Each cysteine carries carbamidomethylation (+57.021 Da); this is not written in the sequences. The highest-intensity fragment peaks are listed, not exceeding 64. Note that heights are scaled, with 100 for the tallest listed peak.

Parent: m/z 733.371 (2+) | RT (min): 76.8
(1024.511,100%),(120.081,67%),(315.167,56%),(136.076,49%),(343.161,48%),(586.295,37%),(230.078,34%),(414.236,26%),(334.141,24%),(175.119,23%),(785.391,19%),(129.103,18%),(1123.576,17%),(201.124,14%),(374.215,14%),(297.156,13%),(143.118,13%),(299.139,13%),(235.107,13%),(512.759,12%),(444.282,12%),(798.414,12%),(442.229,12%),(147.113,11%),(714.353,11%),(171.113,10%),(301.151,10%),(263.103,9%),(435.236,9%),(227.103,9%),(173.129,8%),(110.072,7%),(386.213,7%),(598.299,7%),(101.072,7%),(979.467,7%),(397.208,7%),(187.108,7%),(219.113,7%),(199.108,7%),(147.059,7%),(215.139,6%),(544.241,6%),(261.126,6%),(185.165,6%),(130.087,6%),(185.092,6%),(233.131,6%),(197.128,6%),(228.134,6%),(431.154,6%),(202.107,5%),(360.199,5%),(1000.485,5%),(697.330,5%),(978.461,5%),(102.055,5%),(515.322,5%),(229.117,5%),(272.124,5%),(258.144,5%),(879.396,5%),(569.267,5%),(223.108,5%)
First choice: N(+0.98)GGIVPESIYPYR (98%)
Chemical formula: C67H100N16O21; Explained intensity: 45%; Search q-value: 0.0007
Ion assignments: 175.119: y1, 435.236: y3, 598.299: y4, 798.414: y6, 1024.511: y8, 512.759: y8++, 1123.576: y9, 230.078: b3, 343.161: b4, 442.229: b5, 315.167: a4, 414.236: a5, 228.134: internal-GGI, 102.055: immonium E, 136.076: immonium Y

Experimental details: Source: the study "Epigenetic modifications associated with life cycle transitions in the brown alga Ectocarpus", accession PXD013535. Sample: Ectocarpus siliculosus. Experimental condition: strain: Ec32; material: histones from isolated nuclei; extract: acid-extracted histones, SDS-PAGE gel band, protease digest. The enzyme used for digestion was trypsin. The instrument in this experiment was Q Exactive HF-X; ions were fragmented by HCD.